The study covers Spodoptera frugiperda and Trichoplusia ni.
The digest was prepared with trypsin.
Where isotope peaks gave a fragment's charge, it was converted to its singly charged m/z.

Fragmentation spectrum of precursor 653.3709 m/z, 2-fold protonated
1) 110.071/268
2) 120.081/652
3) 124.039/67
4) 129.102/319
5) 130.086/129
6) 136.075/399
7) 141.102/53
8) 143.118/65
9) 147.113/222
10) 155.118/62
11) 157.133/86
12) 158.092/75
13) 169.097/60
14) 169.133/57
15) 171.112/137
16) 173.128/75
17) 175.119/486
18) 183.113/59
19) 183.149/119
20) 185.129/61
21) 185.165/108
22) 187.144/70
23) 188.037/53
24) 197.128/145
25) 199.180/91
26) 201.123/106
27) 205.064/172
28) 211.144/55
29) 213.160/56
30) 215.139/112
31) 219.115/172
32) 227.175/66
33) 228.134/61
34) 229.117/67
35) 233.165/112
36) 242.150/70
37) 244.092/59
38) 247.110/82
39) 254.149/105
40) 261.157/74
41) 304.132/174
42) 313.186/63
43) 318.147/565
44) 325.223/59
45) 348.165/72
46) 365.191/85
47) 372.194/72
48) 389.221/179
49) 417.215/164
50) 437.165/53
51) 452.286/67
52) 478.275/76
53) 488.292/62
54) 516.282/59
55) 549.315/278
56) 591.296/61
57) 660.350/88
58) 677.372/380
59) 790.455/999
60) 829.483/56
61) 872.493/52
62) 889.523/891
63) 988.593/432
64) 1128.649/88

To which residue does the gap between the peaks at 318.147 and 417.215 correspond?
It works out to 99.068, which fits valine (V) (residue mass 99.068).

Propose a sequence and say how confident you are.
- LGM(+15.99)VVLQALW(+3.99)R 90%

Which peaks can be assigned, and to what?
a(2) 143.118, int AL-CO 157.133, y(1)-NH3 158.092, b(2) 171.112, y(1) 175.119, int AL 185.129, int VL-CO 185.165, int GM(+15.99) 205.064, int VL 213.160, int M(+15.99)V-CO 219.115, int LQ 242.150, int M(+15.99)V 247.110, b(3)-CH4SO 254.149, int GM(+15.99)V 304.132, int LQA 313.186, b(3) 318.147, y(2)-NH3 348.165, y(2) 365.191, a(4) 389.221, b(4) 417.215, b(5)-CH4SO 452.286, y(3) 478.275, a(5) 488.292, b(5) 516.282, y(4) 549.315, y(5)-NH3 660.350, y(5) 677.372, y(6) 790.455, y(7)-NH3 872.493, y(7) 889.523, y(8) 988.593, y(10)-CH4SO 1128.649

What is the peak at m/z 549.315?
For m/z 549.315, the assignment is y(4): the last 4 residues (ALWR), charge 1+.

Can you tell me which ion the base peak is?
Identity of m/z 790.455: y(6) - the last 6 residues (LQALWR), charge 1+.

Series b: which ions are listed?
b2, b3, b4 and b5.